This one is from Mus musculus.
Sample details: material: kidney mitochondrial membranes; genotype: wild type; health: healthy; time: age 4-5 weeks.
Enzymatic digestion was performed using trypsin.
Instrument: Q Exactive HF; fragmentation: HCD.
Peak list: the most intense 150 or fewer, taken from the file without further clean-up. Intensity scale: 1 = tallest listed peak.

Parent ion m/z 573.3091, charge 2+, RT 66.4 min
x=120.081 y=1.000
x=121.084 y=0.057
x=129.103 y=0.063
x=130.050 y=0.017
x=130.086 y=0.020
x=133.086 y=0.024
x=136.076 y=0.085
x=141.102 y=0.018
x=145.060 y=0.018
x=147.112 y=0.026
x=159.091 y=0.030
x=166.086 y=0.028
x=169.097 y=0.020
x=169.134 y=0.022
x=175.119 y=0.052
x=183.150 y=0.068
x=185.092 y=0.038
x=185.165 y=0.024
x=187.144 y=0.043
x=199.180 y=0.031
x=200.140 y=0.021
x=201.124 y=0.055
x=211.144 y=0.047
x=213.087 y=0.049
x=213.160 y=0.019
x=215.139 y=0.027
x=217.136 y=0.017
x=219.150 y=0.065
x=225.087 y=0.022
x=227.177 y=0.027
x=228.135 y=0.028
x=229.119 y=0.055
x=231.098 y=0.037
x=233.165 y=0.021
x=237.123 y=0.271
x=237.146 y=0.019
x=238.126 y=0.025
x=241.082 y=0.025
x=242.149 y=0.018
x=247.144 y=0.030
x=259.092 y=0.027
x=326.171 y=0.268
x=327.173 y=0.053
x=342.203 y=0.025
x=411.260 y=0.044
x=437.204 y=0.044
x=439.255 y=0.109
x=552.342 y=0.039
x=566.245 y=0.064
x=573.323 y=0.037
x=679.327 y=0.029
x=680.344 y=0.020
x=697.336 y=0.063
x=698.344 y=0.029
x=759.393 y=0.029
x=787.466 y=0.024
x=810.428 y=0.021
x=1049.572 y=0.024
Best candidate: EEPIDIIVFA (prob. 0.65)
Fragment matches: immonium F at 120.081, immonium F 13C at 121.084, int(PI-CO) at 183.150, int(IV-CO) at 185.165, int(II-CO) at 199.180, int(ID-CO) at 201.124, int(PI) at 211.144, int(IV) at 213.160, int(VF-CO) at 219.150, int(II) at 227.177, int(ID) at 229.119, a(2) at 231.098, y(2) at 237.123, y(2) 13C at 238.126, b(2)-H2O at 241.082, int(VF) at 247.144, b(2) at 259.092, int(PID) at 326.171, int(PID) 13C at 327.173, int(IDI) at 342.203, int(PIDI) at 439.255, int(PIDII) at 552.342, b(5)-H2O at 566.245, b(6)-H2O at 679.327, b(6) at 697.336, b(6) 13C at 698.344, b(7) at 810.428